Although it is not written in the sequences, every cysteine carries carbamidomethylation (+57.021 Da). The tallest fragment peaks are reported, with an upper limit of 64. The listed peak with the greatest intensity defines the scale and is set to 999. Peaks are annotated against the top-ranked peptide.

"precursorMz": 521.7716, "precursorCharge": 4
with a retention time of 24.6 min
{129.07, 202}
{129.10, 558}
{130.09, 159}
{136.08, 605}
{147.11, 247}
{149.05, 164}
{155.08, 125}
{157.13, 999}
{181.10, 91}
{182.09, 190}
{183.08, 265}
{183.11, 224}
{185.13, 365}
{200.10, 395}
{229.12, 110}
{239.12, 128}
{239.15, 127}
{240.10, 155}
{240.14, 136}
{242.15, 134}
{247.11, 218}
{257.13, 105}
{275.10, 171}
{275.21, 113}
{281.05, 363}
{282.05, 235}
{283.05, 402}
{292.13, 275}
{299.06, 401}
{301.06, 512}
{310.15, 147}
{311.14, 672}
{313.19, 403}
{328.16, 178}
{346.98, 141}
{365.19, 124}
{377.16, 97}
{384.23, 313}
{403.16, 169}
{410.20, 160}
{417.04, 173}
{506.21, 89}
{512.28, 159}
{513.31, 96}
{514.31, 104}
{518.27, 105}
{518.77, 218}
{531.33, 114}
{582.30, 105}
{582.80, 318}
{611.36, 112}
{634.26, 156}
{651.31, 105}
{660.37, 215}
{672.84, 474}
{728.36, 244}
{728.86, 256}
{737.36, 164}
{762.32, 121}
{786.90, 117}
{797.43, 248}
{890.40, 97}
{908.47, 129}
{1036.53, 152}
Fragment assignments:
- 147.11: y1 +K
- 275.21: y2 +K
- 531.33: y4 +QQ
- 660.37: y5 +E
- 797.43: y6 +H
- 672.84: y10(2+)
- 737.36: y11(2+) +Q(deam)
- 786.90: y12(2+) +V
- 185.13: b2 +AL
- 313.19: b3 +Q
- 384.23: b4 +A
- 512.28: b5 +Q
- 611.36: b6 +V
- 129.10: y1-H2O
- 130.09: y1-NH3
- 513.31: y4-H2O
- 1036.53: y8-NH3
- 518.27: y8-H2O(2+)
- 518.77: y8-NH3(2+)
- 582.30: y9-H2O(2+)
- 582.80: y9-NH3(2+)
- 728.36: y11-H2O(2+)
- 157.13: a2
- 200.10: QA internal
- 229.12: VQ(deam) internal
- 242.15: LQ internal
- 257.13: QQ internal
- 292.13: YQ internal
- 328.16: QAQ internal
- 136.08: immonium Y
- 728.86: y11-H2O(2+) isotope
Best candidate: ALQAQVQ(deam)YQQQHEQQKK
Certainty: highly likely
PTMs: deamidation on Q7 | Molecular formula: C89H142N28O30 | Calculated mass: 2083.0447 Da | Error: +6.1 ppm | Intensity explained: 55% | From protein: Spindle assembly abnormal protein 6 homolog (SASS6, Q6UVJ0) | Organism: Homo sapiens | Neutral mass: 2083.057 Da | Stretches of unproven order: A1-L2, Y8-Q11

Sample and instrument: Species: Homo sapiens. The digestion used trypsin. Fragmentation technique: HCD.